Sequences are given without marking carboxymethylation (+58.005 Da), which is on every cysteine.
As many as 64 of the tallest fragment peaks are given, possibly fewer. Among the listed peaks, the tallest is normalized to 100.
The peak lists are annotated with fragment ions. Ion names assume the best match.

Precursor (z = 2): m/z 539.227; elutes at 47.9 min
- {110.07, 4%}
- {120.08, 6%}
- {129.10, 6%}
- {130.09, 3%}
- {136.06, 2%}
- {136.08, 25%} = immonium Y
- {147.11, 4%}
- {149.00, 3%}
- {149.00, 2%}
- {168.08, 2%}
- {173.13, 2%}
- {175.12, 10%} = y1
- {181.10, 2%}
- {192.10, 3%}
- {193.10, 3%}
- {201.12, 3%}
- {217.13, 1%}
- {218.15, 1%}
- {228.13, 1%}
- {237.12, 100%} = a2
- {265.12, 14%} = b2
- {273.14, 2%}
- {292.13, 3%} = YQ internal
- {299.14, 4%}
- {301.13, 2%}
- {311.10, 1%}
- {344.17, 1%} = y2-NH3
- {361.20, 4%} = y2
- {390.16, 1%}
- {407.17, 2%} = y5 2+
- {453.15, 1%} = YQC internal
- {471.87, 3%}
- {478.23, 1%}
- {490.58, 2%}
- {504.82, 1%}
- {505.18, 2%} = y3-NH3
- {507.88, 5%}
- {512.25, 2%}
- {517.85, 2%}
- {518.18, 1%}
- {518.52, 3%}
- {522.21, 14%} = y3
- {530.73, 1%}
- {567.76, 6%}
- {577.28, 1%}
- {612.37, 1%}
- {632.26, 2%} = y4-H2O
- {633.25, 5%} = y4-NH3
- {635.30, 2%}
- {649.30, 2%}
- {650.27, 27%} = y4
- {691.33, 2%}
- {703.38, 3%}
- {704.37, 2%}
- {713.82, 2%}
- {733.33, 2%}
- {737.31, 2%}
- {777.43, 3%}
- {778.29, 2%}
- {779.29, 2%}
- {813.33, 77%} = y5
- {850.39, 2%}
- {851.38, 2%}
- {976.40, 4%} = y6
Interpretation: TYYQCWR
Match confidence: high
Modifications: only the fixed ones | Chemical formula: C49H64N12O14S | Theoretical neutral mass: 1076.4386 Da | Share of listed intensity explained: 72% | From protein: CD59 glycoprotein (CD59, O62680) | Protein's organism: Sus scrofa | Stretches of unproven order: none

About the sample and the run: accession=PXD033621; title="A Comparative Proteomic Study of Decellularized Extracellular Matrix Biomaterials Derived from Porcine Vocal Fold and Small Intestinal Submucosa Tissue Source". The sample was obtained from Sus scrofa. Experimental condition: material: vocal fold; treatment: decellularized. Protease: trypsin. Acquisition was done on Orbitrap Fusion.